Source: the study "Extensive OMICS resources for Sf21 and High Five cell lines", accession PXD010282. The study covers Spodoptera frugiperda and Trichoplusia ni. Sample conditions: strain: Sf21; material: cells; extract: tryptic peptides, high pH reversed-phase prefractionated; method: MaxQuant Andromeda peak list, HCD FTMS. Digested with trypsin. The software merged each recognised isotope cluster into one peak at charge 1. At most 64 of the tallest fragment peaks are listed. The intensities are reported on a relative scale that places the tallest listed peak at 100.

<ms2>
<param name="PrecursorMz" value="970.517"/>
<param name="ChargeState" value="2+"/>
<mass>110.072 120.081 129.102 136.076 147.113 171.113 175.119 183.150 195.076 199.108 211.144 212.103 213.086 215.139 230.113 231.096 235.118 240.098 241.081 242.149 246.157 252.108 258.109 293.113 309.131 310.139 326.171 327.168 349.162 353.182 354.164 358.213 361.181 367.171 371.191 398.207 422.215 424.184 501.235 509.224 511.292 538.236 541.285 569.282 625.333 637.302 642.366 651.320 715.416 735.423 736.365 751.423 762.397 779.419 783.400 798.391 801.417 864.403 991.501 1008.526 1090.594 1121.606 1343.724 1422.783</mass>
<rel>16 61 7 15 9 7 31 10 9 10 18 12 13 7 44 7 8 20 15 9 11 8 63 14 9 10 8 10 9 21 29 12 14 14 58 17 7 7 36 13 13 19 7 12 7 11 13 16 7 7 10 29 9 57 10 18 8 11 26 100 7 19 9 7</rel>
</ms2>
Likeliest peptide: QELFSTLIPIFLGNHPN [very strong, 99%]
Matched intensity: 63%
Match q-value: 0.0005
Residues whose order the peaks leave open: Q1-E2, S5-L7, P9-I10, G13-N14, P16-N17
Explained peaks: y2 at 230.113; y3 at 367.171; y5 at 538.236; y6 at 651.320; y7 at 798.391; y9 at 1008.526; y10 at 1121.606; y13 at 1422.783; b2 at 258.109; b3 at 371.191; y2-H2O at 212.103; y2-NH3 at 213.086; y3-H2O at 349.162; y9-NH3 at 991.501; b2-H2O at 240.098; b2-NH3 at 241.081; b3-H2O at 353.182; b3-NH3 at 354.164; b4-NH3 at 501.235; b7-H2O at 801.417; LG internal at 171.113; IP-CO internal at 183.150; IP internal at 211.144; TL internal at 215.139; HP internal at 235.118; NH internal at 252.108; GNH internal at 309.131; PIF internal at 358.213; LGNH internal at 422.215; immonium H at 110.072; immonium F at 120.081